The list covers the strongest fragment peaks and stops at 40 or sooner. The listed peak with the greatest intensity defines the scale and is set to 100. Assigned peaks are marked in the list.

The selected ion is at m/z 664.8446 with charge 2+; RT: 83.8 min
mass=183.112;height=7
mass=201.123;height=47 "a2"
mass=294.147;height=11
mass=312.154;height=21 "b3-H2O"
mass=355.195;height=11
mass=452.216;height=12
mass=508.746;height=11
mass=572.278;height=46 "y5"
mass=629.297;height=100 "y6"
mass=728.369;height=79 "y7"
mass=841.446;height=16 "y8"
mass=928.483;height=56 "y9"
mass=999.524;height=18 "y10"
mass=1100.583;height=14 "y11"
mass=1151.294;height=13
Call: EVTASLVGPD(+57.02)AGR [70%]; else anything else [30%]

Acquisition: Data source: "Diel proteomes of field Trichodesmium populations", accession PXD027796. Recorded for this sample: organism: Trichodesmium; material: colonies of mixed morphology; setting: open ocean surface, subtropical Atlantic; extract: SDS protein extract, tryptic digest. The digestion used trypsin. Instrument: Q Exactive HF.